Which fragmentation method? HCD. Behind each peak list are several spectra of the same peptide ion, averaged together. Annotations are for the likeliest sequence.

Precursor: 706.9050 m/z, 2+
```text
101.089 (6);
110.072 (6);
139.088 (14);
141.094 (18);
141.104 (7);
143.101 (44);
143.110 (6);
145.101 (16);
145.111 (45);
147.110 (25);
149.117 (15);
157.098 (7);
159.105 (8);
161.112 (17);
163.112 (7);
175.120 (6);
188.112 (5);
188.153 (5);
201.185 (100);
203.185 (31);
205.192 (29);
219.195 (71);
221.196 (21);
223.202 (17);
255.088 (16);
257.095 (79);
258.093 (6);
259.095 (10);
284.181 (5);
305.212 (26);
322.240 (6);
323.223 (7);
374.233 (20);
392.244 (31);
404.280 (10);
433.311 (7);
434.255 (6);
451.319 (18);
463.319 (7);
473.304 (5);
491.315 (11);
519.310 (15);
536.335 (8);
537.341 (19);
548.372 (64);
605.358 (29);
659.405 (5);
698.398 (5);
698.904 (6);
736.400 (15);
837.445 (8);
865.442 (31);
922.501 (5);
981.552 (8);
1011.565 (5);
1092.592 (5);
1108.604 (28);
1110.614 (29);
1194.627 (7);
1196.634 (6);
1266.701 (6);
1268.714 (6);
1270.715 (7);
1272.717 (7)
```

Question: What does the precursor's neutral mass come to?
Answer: Neutral mass: 1411.795 Da; formula: (m/z − 1.00728) × 2.

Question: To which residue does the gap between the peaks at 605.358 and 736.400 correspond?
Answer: The two peaks differ by 131.042; this matches methionine (M), residue mass 131.040.

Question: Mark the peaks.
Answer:
m/z 451.319: y1
m/z 548.372: y2
m/z 922.501: y5
m/z 392.244: b1
m/z 491.315: b2
m/z 605.358: b3
m/z 736.400: b4
m/z 865.442: b5
m/z 433.311: y1-H2O
m/z 659.405: y3-H2O
m/z 473.304: b2-H2O
m/z 463.319: a2
m/z 837.445: a5
m/z 698.398: precursor-NH3²⁺
m/z 305.212: cleaved tag
m/z 698.904: precursor-NH3²⁺+i

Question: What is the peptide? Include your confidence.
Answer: [iTRAQ8plex]-SVNMEPK[iTRAQ8plex]
Match confidence: 99%

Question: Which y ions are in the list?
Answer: y1, y2 and y5.

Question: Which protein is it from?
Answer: Succinate dehydrogenase flavoprotein subunit (sdhA, P0AC41), residues 570 to 576.

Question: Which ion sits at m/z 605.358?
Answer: It is b3 at m/z 605.358: the first 3 residues (SVN), charge 1+.

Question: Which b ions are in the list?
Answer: b1, b2, b3, b4 and b5.